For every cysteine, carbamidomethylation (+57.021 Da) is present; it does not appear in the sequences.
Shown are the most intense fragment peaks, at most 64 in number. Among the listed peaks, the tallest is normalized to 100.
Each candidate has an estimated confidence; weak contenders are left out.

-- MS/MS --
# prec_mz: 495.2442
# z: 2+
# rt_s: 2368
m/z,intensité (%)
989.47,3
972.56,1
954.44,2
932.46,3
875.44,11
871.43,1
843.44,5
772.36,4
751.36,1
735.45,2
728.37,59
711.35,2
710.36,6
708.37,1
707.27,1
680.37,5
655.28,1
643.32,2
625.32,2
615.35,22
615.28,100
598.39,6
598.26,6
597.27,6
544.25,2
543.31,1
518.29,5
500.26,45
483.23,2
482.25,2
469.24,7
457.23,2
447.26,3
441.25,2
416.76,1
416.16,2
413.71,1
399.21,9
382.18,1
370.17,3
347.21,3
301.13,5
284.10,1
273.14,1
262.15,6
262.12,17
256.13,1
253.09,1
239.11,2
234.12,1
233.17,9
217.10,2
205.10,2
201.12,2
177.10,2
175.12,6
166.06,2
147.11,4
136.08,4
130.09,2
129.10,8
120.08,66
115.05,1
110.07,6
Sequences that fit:
1. GGFIDTHSR (0.99)
Modifications: none
Formula: C42H64N14O14
Calculated monoisotopic mass: 988.4726 Da
Precursor error: +1.2 ppm
Measured neutral mass: 988.474 Da
Residues whose order the peaks leave open: none
Marked peaks: 175.12 [y_1] | 262.15 [y_2] | 399.21 [y_3] | 500.26 [y_4] | 615.28 [y_5] | 728.37 [y_6] | 875.44 [y_7] | 932.46 [y_8] | 115.05 [b_2] | 262.12 [b_3] | 382.18 [y_3-NH3] | 482.25 [y_4-H2O] | 483.23 [y_4-NH3] | 597.27 [y_5-H2O] | 598.26 [y_5-NH3] | 710.36 [y_6-H2O] | 234.12 [a_3] | 989.47 [parent] | 177.10 [internal GF-CO] | 205.10 [internal GF] | 239.11 [internal TH] | 110.07 [imm H] | 120.08 [imm F]

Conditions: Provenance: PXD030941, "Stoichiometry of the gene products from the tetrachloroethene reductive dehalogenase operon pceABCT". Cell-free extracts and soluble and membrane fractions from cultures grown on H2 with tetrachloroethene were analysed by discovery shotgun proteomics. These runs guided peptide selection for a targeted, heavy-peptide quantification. Digest: trypsin. For these measurements the instrument was Orbitrap Exploris 480.